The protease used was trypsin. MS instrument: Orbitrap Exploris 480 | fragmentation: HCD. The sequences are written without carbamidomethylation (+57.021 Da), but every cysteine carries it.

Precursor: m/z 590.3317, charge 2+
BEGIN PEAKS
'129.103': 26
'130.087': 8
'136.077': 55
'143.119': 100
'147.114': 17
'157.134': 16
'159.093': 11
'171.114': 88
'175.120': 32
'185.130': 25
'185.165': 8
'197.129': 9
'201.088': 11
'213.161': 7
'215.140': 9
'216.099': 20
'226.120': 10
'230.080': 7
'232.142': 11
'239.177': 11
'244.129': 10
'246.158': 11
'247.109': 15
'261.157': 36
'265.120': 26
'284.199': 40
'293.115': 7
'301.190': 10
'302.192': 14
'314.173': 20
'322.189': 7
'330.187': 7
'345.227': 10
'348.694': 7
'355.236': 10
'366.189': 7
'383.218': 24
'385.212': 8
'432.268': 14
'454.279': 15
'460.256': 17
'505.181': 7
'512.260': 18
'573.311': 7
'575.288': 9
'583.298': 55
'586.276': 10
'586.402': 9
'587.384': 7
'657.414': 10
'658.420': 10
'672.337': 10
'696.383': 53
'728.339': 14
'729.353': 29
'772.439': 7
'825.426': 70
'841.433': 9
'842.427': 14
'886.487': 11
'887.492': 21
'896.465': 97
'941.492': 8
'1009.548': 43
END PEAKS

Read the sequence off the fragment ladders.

Precursor neutral mass is 1178.649 Da (m/z 590.3317, charge state 2+).

y series, read from the C-terminus, beginning at water plus a proton (19.018):
y1 175.120: +156.102 = R
y2 246.158: +71.038 = A
y3 383.218: +137.060 = H
y4 512.260: +129.042 = E
y5 583.298: +71.038 = A
y6 696.383: +113.085 = L/I
y7 825.426: +129.043 = E
y8 896.465: +71.039 = A
y9 1009.548: +113.083 = L/I
Step from the last y ion to MH+: 170.11 = a mass that would fit A + V, or G + L/I

b ladder from the N-terminus, baseline proton = 1.007:
b2 171.114: +170.107 = a mass that would fit A + V, or G + L/I
b3 284.199: +113.085 = L/I
b4 355.236: +71.037 = A

Result: [170.107 Da]LAELAEHAR, incomplete where a mass is shown. L = Leu or Ile.

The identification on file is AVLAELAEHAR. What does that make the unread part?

Gap 170.107 -> AV (170.106)
Whole peptide: calculated 1178.641 Da, measured 1178.649.

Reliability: near certain, 99%
What each peak is: 143.119 a2 | 157.134 int(LA-CO) | 171.114 b2 | 175.120 y1 | 185.130 int(LA) | 185.165 int(VL-CO) | 201.088 int(AE) | 213.161 int(VL) | 246.158 y2 | 284.199 b3 | 314.173 int(LAE) | 348.694 y6^2+ | 355.236 b4 | 366.189 y3-NH3 | 383.218 y3 | 385.212 int(AELA) | 512.260 y4 | 583.298 y5 | 696.383 y6 | 825.426 y7 | 896.465 y8 | 1009.548 y9